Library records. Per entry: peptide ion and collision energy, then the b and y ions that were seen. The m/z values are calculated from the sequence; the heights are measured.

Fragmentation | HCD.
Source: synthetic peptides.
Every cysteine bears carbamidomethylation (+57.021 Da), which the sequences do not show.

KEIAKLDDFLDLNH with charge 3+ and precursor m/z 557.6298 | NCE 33
156.077 999 = y1, 258.145 60 = b2, 270.120 310 = y2, 306.161 10 = y5^2,
342.226 20 = b6^2, 371.229 80 = b3, 383.204 170 = y3, 399.740 100 = b7^2,
442.266 120 = b4, 457.253 80 = b8^2, 498.231 370 = y4, 530.787 40 = b9^2,
570.361 90 = b5, 587.329 20 = b10^2, 611.315 230 = y5, 615.312 70 = y10^2,
644.843 120 = b11^2, 650.830 90 = y11^2, 683.445 30 = b6, 707.372 70 = y12^2,
758.383 110 = y6, 771.894 80 = y13^2, 798.472 40 = b7, 873.410 70 = y7,
913.499 30 = b8, 988.437 100 = y8, 1060.567 40 = b9, 1101.521 60 = y9,
1229.616 10 = y10, 1288.678 10 = b11

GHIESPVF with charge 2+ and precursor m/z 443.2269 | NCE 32
166.086 899 = y1, 195.088 430 = b2, 262.627 30 = b5^2, 265.155 20 = y2,
308.172 300 = b3, 311.153 110 = b6^2, 437.214 210 = b4, 524.246 999 = b5,
578.282 20 = y5, 621.299 110 = b6, 720.367 130 = b7

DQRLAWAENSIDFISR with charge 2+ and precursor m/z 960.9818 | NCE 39
175.119 549 = y1, 244.093 200 = b2, 262.151 170 = y2, 400.194 230 = b3,
522.303 999 = y4, 584.315 110 = b5, 770.394 110 = b6, 837.446 120 = y7,
841.432 140 = b7, 903.468 849 = y15^2, 951.489 210 = y8, 970.474 90 = b8,
1080.532 100 = y9, 1084.517 90 = b9, 1151.569 370 = y10, 1171.549 80 = b10,
1284.633 350 = b11, 1337.648 190 = y11, 1399.660 400 = b12, 1408.686 250 = y12,
1521.770 160 = y13, 1546.729 60 = b13

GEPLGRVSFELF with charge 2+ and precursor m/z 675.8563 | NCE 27
166.086 310 = y1, 187.071 150 = b2, 279.170 350 = y2, 284.124 50 = b3,
397.208 30 = b4, 408.213 20 = y3, 472.253 20 = b9^2, 536.775 200 = b10^2,
555.281 10 = y4, 582.824 999 = y10^2, 593.317 180 = b11^2, 610.331 60 = b6,
709.399 50 = b7, 796.431 60 = b8, 897.483 20 = y7, 943.500 90 = b9,
954.504 190 = y8, 1067.588 60 = y9, 1072.542 509 = b10, 1164.641 250 = y10,
1185.626 150 = b11

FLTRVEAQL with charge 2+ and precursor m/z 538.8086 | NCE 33
132.102 310 = y1, 260.160 70 = y2, 261.160 220 = b2, 309.192 10 = b5^2,
331.198 10 = y3, 362.207 20 = b3, 373.713 70 = b6^2, 408.732 40 = y7^2,
409.232 50 = b7^2, 518.309 160 = b4, 617.377 90 = b5, 715.410 50 = y6,
746.420 839 = b6, 816.457 669 = y7, 817.457 999 = b7, 929.541 110 = y8,
945.515 549 = b8

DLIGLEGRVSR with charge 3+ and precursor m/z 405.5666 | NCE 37
175.119 230 = y1, 229.118 150 = b2, 262.151 60 = y2, 287.675 260 = y5^2,
352.196 40 = y6^2, 361.219 90 = y3, 408.738 90 = y7^2, 437.249 999 = y8^2,
493.791 649 = y9^2, 574.342 20 = y5, 703.385 20 = y6, 873.490 20 = y8